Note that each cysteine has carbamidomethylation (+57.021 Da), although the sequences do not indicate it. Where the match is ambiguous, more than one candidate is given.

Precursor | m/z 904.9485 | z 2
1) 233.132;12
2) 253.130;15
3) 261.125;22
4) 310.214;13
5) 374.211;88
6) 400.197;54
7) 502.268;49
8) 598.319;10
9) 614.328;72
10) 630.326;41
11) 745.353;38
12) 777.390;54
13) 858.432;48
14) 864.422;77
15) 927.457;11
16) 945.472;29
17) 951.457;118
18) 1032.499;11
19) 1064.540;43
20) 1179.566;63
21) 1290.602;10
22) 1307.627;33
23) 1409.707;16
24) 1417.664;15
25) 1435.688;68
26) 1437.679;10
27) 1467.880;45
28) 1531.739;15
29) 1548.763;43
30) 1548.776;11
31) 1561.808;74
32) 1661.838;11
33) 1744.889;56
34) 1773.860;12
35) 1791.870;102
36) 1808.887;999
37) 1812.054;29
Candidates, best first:
1) M[Oxidation]LLQQDLSSYK[hydroxyisobutyryl]FPH (0.90)
Modified residues: oxidation on M1 and hydroxyisobutyrylation on K11
Precursor error: +0.5 ppm
Intensity explained: 84%
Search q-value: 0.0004
From protein: Acyl-coenzyme A synthetase ACSM2, mitochondrial (Acsm2, Q8K0L3)
Taxon: Mus musculus
Observed mass: 1807.882 Da
Peak labels:
1) 233.132;12 (a2)
2) 253.130;15 (y2)
3) 261.125;22 (b2)
4) 310.214;13 (b3-CH4SO)
5) 374.211;88 (b3)
6) 400.197;54 (y3)
7) 502.268;49 (b4)
8) 598.319;10 (?)
9) 614.328;72 (y4)
10) 630.326;41 (b5)
11) 745.353;38 (b6)
12) 777.390;54 (y5)
13) 858.432;48 (b7)
14) 864.422;77 (y6)
15) 927.457;11 (b8-H2O)
16) 945.472;29 (b8)
17) 951.457;118 (y7)
18) 1032.499;11 (b9)
19) 1064.540;43 (y8)
20) 1179.566;63 (y9)
21) 1290.602;10 (y10-NH3)
22) 1307.627;33 (y10)
23) 1409.707;16 (b11)
24) 1417.664;15 (y11-H2O)
25) 1435.688;68 (y11)
26) 1437.679;10 (?)
27) 1467.880;45 (?)
28) 1531.739;15 (y12-NH3)
29) 1548.763;43 (?)
30) 1548.776;11 (y12)
31) 1561.808;74 (?)
32) 1661.838;11 (y13)
33) 1744.889;56 (?)
34) 1773.860;12 (?)
35) 1791.870;102 (?)
36) 1808.887;999 (parent)
37) 1812.054;29 (?)

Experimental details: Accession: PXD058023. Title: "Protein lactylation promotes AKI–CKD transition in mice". The sample was prepared from Mus musculus. Sample details: material: kidney. Digestion protease: trypsin. Instrument for these spectra: timsTOF Pro. Fragment m/z values are singly charged equivalents where a charge could be assigned, and as recorded otherwise.